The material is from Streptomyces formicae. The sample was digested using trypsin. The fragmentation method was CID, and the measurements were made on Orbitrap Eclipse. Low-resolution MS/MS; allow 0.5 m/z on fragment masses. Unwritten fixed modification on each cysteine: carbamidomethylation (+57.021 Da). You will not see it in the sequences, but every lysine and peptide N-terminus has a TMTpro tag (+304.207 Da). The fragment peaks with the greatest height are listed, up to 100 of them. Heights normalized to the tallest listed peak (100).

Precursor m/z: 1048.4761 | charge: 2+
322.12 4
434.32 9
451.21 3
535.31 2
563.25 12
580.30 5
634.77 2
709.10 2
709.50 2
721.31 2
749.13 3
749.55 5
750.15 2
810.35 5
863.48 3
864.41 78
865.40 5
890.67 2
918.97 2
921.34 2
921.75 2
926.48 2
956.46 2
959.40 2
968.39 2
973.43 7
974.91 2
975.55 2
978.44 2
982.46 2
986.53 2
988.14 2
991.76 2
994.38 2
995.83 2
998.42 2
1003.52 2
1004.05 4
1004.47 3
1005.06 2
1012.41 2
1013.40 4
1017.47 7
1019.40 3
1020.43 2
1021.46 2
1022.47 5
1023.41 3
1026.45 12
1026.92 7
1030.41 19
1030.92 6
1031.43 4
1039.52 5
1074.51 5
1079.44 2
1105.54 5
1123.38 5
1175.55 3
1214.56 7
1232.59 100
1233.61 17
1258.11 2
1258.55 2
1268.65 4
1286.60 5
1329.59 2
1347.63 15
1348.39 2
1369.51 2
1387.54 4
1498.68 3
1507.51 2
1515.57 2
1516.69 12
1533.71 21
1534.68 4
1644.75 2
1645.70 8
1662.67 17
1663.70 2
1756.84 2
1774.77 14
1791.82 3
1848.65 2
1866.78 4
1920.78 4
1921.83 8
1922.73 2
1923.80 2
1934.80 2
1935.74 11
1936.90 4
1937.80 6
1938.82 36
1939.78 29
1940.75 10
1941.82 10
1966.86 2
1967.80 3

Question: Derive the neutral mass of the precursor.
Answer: The calculation (m/z − 1.00728) × 2 returns 2094.938 Da.

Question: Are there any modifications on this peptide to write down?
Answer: No, none.

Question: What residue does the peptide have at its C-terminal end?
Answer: R, arginine.

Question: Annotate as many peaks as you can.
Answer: 322.12: y2 +FR | 451.21: y3 +E | 580.30: y4 +E | 810.35: y6 +TE | 973.43: y7 +Y | 1074.51: y8 +T | 1175.55: y9 +T | 1232.59: y10 +G | 1347.63: y11 +D | 1533.71: y12 +W | 1662.67: y13 +E | 434.32: b1 +E | 864.41: b4 +EWD | 921.34: b5 +G | 1022.47: b6 +T | 1123.38: b7 +T | 1286.60: b8 +Y | 1387.54: b9 +T | 1516.69: b10 +E | 1774.77: b12 +EE | 1921.83: b13 +F | 1214.56: y10-18 | 1329.59: y11-18 | 1004.47: b6-18 | 1105.54: b7-18 | 1268.65: b8-18 | 1498.68: b10-18 | 535.31: a2 | 563.25: b2 or y4-17 | 1039.52: precursor-18^2 | 865.40: b4+i | 1023.41: b6+i | 1233.61: y10+i | 1534.68: y12+i | 1663.70: y13+i | 1922.73: b13+i

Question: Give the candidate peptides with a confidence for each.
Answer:
#1 EEWDGTTYTEEEFR (confidence 99%)

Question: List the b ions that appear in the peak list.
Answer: b1, b4, b5, b6, b7, b8, b9, b10, b12 and b13.